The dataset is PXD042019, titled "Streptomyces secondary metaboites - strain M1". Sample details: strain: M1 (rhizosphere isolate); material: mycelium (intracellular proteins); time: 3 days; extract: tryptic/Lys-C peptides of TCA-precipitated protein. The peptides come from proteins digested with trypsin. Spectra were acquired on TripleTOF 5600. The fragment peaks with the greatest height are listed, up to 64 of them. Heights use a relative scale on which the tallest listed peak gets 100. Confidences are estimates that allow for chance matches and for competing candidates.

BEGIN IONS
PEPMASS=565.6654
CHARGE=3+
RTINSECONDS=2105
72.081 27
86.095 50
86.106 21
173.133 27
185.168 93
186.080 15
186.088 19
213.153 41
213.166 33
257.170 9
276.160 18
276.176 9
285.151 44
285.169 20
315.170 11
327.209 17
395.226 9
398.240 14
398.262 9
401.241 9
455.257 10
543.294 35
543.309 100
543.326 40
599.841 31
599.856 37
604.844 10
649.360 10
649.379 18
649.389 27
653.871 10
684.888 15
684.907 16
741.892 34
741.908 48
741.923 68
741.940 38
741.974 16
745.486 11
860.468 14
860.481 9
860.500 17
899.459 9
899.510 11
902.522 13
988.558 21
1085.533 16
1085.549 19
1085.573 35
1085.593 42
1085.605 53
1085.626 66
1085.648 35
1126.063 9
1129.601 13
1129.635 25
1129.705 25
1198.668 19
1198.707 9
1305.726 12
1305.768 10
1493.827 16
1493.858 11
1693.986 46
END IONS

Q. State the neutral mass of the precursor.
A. 1693.974 Da, obtained as 3 × (m/z − 1.00728).

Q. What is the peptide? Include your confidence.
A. VLNAVLPQDVKLETR (secure, 99%)

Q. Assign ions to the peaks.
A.
72.081 → Imm-V
86.095 → Imm-L/I
185.168 → a2+
327.209 → b3+
398.240 → b4+
543.294 → y9++
599.841 → y10++
649.379 → y11++
684.888 → y12++
741.923 → y13++
860.481 → y7+
988.558 → y8+
1085.593 → y9+
1198.668 → y10+

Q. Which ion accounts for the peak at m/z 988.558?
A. At m/z 988.558: y8+, corresponding to the last 8 residues (QDVKLETR), charge 1+.

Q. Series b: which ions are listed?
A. b3 and b4.

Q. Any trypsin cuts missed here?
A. Cleavage did not occur after K11; the total is 1.

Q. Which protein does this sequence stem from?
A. 3-isopropylmalate dehydrogenase (leuB, A0ABM9GPE3), residues 26 to 40.